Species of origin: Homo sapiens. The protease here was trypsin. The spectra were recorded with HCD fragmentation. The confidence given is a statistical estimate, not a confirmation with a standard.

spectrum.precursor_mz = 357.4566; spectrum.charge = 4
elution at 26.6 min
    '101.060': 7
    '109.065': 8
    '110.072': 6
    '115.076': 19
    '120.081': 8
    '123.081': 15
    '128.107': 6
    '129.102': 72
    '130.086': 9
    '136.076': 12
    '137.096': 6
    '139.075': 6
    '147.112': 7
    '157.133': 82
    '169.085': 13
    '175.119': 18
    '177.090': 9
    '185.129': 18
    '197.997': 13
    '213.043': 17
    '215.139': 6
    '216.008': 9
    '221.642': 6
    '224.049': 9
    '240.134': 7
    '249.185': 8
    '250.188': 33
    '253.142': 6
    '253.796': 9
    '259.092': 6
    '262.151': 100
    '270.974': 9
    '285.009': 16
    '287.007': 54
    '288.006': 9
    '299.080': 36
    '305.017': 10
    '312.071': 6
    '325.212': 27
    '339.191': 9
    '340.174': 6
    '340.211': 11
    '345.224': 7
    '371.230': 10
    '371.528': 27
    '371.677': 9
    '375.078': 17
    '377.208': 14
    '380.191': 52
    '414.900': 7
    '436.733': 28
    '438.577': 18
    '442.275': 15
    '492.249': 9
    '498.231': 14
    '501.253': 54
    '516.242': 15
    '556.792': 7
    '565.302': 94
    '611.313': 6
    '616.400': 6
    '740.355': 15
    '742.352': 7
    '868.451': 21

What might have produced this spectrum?
IAIKEIPERDSR
Reliability: confident
Lower-ranked matches: none close

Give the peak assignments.
a2 at 157.133; y1 at 175.119; b2 at 185.129; y6³⁺ at 253.796; y2 at 262.151; int. IKE at 371.230; y6-NH3²⁺ at 371.677; y9³⁺ at 377.208; y6²⁺ at 380.191; y10³⁺ at 414.900; y7²⁺ at 436.733; y11³⁺ at 438.577; y8-H2O²⁺ at 492.249; int. PERD at 498.231; y8²⁺ at 501.253; y9-NH3²⁺ at 556.792; y9²⁺ at 565.302; y6-NH3 at 742.352

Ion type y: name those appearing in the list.
y1, y2, y6, y7, y8, y9, y10 and y11.

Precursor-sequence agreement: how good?
Since the calculated m/z is 357.4558, the error works out to +2.3 ppm.